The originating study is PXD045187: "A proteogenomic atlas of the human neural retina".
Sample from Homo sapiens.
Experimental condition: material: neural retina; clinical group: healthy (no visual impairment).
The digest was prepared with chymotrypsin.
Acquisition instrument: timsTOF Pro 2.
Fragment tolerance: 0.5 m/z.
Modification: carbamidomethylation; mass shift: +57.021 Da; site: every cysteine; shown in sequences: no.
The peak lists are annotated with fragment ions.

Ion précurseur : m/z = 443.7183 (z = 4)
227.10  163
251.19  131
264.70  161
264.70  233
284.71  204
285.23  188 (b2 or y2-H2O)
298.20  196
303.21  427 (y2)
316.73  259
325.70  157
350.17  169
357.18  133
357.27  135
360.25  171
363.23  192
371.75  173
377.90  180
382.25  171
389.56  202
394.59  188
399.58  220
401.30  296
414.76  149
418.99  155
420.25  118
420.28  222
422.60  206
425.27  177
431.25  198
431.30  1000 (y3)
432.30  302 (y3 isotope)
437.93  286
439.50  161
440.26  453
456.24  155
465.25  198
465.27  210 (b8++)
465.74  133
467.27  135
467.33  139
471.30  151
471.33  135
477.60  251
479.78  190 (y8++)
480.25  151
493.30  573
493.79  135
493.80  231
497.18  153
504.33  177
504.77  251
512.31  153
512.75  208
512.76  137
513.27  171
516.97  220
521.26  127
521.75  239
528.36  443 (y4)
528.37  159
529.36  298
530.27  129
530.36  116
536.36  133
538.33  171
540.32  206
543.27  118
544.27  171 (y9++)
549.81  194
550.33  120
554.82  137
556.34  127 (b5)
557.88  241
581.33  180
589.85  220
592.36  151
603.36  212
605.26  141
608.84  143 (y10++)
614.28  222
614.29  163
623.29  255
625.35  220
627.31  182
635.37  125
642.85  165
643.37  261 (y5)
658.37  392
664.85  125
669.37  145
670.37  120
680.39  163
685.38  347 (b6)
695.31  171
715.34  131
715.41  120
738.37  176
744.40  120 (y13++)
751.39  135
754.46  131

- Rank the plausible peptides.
  KRAAEEEDEADPKRQ (secure)

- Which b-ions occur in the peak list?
  b5, b6 and b8.